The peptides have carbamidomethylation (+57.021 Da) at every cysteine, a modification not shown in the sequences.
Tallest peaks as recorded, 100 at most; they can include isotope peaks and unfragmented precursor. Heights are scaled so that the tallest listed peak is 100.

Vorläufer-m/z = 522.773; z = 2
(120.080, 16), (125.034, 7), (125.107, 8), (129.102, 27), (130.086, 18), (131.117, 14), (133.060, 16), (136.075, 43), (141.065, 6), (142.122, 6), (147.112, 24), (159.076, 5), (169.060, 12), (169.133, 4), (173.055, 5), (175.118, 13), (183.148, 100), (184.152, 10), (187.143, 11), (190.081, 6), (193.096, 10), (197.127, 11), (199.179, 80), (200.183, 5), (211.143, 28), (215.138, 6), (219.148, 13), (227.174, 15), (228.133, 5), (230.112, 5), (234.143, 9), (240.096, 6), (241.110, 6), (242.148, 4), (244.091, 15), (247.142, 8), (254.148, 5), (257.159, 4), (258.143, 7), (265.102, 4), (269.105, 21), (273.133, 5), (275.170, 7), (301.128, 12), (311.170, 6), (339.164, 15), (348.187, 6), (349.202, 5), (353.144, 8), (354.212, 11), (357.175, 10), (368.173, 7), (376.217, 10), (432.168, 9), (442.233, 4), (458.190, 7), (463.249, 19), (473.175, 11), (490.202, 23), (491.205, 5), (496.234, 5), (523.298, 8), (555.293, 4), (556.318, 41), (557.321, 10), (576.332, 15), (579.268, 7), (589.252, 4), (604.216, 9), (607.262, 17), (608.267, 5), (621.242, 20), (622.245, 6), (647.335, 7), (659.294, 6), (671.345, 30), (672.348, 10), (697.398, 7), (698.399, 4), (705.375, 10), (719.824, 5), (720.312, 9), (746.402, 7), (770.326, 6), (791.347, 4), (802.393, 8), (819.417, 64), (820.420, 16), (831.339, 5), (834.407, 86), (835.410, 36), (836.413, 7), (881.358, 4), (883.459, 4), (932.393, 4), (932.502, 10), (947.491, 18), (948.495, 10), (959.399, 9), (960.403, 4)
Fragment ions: 175.118 (y1 +R); 556.318 (y6); 671.345 (y7 +D); 834.407 (y8 +Y); 947.491 (y9 +I); 211.143 (b2 +PI); 257.159 (y2-NH3); 354.212 (y3-NH3); 183.148 (a2); 136.075 (immonium Y); 184.152 (a2 13C); 557.321 (y6 13C); 672.348 (y7 13C); 835.410 (y8 13C); 836.413 (y8 13C2); 948.495 (y9 13C)
Interpretation: PIYDGGAPVR - 99%
Modified residues: none | Elemental formula: C47H73N13O14 | Monoisotopic mass: 1043.5400 Da | Bond coverage: 5 of 9 | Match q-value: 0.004 | Residues whose order the peaks leave open: G5-V9

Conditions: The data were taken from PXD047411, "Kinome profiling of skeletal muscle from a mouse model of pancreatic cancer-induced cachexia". The sample comes from Mus musculus. Conditions of this sample: strain: C57BL/6J; material: quadriceps muscle; extract: multiplexed kinase inhibitor bead enrichment. Digestion protease: trypsin. Tandem mass spectra were obtained on Q Exactive HF by means of HCD fragmentation.